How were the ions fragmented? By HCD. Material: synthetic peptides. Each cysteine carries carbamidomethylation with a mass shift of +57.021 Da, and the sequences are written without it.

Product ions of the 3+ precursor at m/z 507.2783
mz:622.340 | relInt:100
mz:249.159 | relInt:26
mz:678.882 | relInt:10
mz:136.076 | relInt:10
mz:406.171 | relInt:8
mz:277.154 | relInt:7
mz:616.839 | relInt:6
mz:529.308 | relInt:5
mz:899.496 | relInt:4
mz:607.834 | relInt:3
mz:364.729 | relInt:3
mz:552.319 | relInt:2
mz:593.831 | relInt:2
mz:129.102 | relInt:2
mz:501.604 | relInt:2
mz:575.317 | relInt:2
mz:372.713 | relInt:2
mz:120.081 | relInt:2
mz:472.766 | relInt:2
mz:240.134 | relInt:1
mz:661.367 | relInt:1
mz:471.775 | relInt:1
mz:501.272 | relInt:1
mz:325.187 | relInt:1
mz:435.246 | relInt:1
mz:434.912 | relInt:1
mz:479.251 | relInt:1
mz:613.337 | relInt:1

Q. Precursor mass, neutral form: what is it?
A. Applying (m/z − 1.00728) × 3 yields 1518.813 Da.

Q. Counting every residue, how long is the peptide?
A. 13 residues.

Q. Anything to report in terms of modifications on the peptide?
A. Negative.

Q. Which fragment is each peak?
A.
364.729  y6++
472.766  y8++ +TD
529.308  y9++ +L
593.831  y10++ +E
622.340  y11++ +G
678.882  y12++ +I
277.154  b2 +YI
613.337  y11-H2O++
249.159  a2
501.272  precursor-H2O+++
501.604  precursor-NH3+++
136.076  immonium Y

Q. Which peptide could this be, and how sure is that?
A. YIGELTDLLNRGR
Reliability: high